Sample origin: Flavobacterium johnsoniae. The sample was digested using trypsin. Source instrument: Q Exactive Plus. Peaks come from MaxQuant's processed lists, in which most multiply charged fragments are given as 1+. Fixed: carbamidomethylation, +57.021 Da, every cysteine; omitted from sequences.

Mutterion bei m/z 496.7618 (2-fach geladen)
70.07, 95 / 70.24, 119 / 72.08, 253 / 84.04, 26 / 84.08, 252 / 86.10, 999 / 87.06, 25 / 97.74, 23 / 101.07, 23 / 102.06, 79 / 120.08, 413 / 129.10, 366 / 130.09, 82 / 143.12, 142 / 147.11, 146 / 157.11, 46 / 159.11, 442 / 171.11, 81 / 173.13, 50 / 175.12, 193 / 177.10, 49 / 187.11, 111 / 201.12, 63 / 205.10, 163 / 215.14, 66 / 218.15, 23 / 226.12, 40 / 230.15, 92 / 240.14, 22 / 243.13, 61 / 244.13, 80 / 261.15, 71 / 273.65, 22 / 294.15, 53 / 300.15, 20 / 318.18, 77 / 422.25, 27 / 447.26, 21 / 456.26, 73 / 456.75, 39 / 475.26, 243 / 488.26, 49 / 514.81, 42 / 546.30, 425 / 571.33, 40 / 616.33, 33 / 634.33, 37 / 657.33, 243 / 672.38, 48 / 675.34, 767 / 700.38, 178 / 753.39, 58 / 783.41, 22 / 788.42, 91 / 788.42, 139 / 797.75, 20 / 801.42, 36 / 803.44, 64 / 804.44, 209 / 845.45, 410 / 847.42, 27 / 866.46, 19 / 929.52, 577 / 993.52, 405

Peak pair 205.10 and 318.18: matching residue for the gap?
Spacing 113.08 -> leucine or isoleucine (L/I), residue mass 113.08.

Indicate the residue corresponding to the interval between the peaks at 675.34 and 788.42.
That is a gap of 113.08, so it matches leucine or isoleucine (L/I) (residue mass 113.08).

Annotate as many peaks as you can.
84.04 -> imm(E-H2O), 84.08 -> imm(K-NH3), 86.10 -> imm(L/I), 102.06 -> imm(E), 120.08 -> imm(F), 143.12 -> GI-CO internal, 157.11 -> y1-H2O, 171.11 -> GI internal, 175.12 -> y1, 177.10 -> a2, 205.10 -> b2, 215.14 -> IE-CO internal, 243.13 -> IE internal, 244.13 -> KD internal, 273.65 -> y5++, 300.15 -> GIE internal, 318.18 -> b3, 475.26 -> y4, 546.30 -> y5, 657.33 -> y6-H2O, 675.34 -> y6, 788.42 -> y7, 845.45 -> y8

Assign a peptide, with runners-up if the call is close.
FGIEAGKDR, firm

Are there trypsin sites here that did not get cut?
1 found, after K7.

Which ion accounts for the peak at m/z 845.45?
Assignment for m/z 845.45: y8, i.e. the last 8 residues (GIEAGKDR), charge 1+.

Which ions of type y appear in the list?
y1, y4, y5, y6, y7 and y8.